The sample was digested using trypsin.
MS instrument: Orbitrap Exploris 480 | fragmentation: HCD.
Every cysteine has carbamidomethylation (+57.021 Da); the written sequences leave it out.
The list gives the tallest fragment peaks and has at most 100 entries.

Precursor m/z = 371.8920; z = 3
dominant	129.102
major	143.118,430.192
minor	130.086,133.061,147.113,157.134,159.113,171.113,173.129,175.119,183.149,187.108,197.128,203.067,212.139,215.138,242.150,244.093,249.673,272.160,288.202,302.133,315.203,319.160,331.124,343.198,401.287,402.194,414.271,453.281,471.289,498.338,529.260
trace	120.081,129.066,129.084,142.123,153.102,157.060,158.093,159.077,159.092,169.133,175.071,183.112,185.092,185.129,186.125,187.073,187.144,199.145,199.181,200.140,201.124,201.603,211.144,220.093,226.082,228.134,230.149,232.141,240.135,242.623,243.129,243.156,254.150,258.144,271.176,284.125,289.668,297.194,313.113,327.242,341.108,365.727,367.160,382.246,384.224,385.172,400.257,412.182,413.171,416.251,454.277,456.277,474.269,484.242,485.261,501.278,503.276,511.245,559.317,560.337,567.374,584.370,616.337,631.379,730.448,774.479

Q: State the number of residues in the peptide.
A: Its length is 10 residues.

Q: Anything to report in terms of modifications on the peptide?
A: None to report.

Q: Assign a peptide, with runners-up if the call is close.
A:
1. KSVVSDPLLR (confident)

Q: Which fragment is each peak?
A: 498.338 [y4], 242.150 [b5-18(2+)], 401.287 [y3], 175.119 [y1], 249.673 [y4(2+)], 288.202 [y2], 315.203 [b3], 414.271 [b4], 271.176 [y2-17], 297.194 [b3-18], 158.093 [y1-17]

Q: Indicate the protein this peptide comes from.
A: Fumarate hydratase (fumA, Q1LBZ5), residues 108 to 117.

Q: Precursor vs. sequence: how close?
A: The m/z should be 371.8924 in theory, so the error is -1.1 ppm.

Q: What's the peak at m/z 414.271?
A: Peak at m/z 414.271, assigned b4: the first 4 residues (KSVV), charge 1+.